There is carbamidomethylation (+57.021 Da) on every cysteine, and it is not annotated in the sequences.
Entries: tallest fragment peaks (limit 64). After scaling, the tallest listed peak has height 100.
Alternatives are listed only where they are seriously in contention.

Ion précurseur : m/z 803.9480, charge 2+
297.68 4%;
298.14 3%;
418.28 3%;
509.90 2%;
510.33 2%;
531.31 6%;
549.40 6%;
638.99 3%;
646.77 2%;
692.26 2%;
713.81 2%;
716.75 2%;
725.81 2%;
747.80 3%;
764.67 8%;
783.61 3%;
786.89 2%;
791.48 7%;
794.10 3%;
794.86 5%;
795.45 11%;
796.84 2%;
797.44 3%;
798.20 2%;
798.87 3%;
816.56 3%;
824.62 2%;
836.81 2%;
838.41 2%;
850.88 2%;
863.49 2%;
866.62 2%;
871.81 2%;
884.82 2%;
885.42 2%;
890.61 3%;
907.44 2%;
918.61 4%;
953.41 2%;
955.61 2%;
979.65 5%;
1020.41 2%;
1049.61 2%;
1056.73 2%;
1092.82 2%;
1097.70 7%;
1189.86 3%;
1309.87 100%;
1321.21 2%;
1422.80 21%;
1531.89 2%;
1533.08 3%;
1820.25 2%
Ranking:
#1 ALLPDPAIATLIENR | high
Formula: C72H123N19O22; Precursor mass error: -17.1 ppm; Bond coverage: 6 of 14; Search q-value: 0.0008; Source protein: Cobalamin biosynthesis protein domain-containing protein (dnm_030350, A0A975BKD8); Location: 654-668; Organism: Desulfonema magnum; Stretches of unproven order: A1-L2, P4-D5, P6-I8, A9-L11, E13-R15
Annotation:
297.68 4% <none>;
298.14 3% <b3+>;
418.28 3% <y3+>;
509.90 2% <none>;
510.33 2% <b5+>;
531.31 6% <y4+>;
549.40 6% <y10++>;
638.99 3% <none>;
646.77 2% <none>;
692.26 2% <none>;
713.81 2% <none>;
716.75 2% <none>;
725.81 2% <none>;
747.80 3% <none>;
764.67 8% <none>;
783.61 3% <none>;
786.89 2% <none>;
791.48 7% <b8+>;
794.10 3% <none>;
794.86 5% <none>;
795.45 11% <none>;
796.84 2% <none>;
797.44 3% <none>;
798.20 2% <none>;
798.87 3% <none>;
816.56 3% <y7+>;
824.62 2% <none>;
836.81 2% <none>;
838.41 2% <none>;
850.88 2% <none>;
863.49 2% <none>;
866.62 2% <none>;
871.81 2% <none>;
884.82 2% <none>;
885.42 2% <none>;
890.61 3% <none>;
907.44 2% <none>;
918.61 4% <none>;
953.41 2% <none>;
955.61 2% <none>;
979.65 5% <none>;
1020.41 2% <none>;
1049.61 2% <none>;
1056.73 2% <none>;
1092.82 2% <none>;
1097.70 7% <y10+>;
1189.86 3% <b12+>;
1309.87 100% <y12+>;
1321.21 2% <none>;
1422.80 21% <y13+>;
1531.89 2% <none>;
1533.08 3% <none>;
1820.25 2% <none>

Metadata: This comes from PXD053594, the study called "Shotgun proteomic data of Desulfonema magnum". Sample species: Desulfonema magnum str. Montpellier. Sample details: material: cells; medium: butyrate; extract: whole-cell lysate, in-solution tryptic digest (shotgun). Protease for the digest: trypsin. Spectra were acquired on Bruker Daltonics amaZon series. Low-resolution MS/MS; allow 0.5 m/z on fragment masses.